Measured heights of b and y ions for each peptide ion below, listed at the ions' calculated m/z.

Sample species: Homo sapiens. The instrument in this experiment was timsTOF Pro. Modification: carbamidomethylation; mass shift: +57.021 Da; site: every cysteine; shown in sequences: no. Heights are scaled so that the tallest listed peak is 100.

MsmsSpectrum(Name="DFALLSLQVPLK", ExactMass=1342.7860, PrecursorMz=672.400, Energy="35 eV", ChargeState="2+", peaks=[(263.103, 87, "b(2)"), (334.140, 100, "b(3)"), (357.250, 66, "y(3)"), (560.308, 39, "b(5)"), (697.461, 31, "y(6)"), (784.493, 98, "y(7)"), (888.483, 54, "b(8)"), (897.577, 81, "y(8)"), (1010.661, 78, "y(9)"), (1081.698, 47, "y(10)")])

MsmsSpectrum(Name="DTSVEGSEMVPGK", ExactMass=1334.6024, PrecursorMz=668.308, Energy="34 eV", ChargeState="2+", peaks=[(301.187, 80, "y(3)"), (304.114, 28, "b(3)"), (400.255, 39, "y(4)"), (403.182, 26, "b(4)"), (531.296, 29, "y(5)"), (532.225, 21, "b(5)"), (589.246, 14, "b(6)"), (660.339, 16, "y(6)"), (747.371, 15, "y(7)"), (804.392, 60, "y(8)"), (805.321, 40, "b(8)"), (933.435, 100, "y(9)"), (936.362, 9, "b(9)"), (1032.503, 22, "y(10)"), (1035.430, 27, "b(10)"), (1119.535, 20, "y(11)")])

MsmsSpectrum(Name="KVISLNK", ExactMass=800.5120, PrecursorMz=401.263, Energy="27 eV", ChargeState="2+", peaks=[(261.156, 75, "y(2)"), (374.240, 62, "y(3)"), (461.272, 100, "y(4)"), (541.371, 53, "b(5)"), (574.356, 48, "y(5)"), (673.424, 61, "y(6)")])

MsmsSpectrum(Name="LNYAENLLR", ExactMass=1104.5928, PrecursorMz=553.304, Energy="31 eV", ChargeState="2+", peaks=[(228.134, 34, "b(2)"), (288.203, 25, "y(2)"), (391.198, 21, "b(3)"), (401.287, 18, "y(3)"), (515.330, 20, "y(4)"), (591.277, 19, "b(5)"), (644.373, 65, "y(5)"), (705.320, 17, "b(6)"), (715.410, 92, "y(6)"), (878.473, 100, "y(7)"), (992.516, 35, "y(8)")])